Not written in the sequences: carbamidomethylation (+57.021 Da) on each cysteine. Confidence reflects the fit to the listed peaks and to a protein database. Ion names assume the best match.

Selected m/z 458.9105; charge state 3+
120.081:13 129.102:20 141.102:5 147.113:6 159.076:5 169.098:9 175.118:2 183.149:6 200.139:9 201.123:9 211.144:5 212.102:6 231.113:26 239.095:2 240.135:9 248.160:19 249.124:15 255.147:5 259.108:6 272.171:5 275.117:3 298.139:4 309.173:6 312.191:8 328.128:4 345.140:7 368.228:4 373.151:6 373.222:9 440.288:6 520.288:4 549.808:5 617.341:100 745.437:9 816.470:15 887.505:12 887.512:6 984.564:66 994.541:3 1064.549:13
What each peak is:
120.081 imm F
141.102 int PA-CO
169.098 int PA
175.118 y1
200.139 int AK
212.102 int NP
240.135 int PAA
249.124 a2
255.147 y2-NH3
259.108 b2-H2O
272.171 y2
309.173 y5^2
368.228 int PAAK
373.151 b3-H2O
373.222 y3
520.288 y4
549.808 y10^2
617.341 y5
745.437 y6
816.470 y7
887.512 y8
984.564 y9
Plausible peptides: {"EFNPAAKPFTPR": "99%"}
Chemical formula: C64H95N17O17; Monoisotopic mass: 1373.7092 Da; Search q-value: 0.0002; Measured neutral mass: 1373.710 Da; Residues whose order the peaks leave open: E1-F2

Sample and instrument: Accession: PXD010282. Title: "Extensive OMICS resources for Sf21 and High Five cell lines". The study covers Spodoptera frugiperda and Trichoplusia ni. Sample details: strain: High Five; material: cells; extract: tryptic peptides, high pH reversed-phase prefractionated; method: MaxQuant Andromeda peak list, HCD FTMS. Proteins were cut into peptides with trypsin. Fragments with a clear isotope pattern were recalculated as singly charged ions.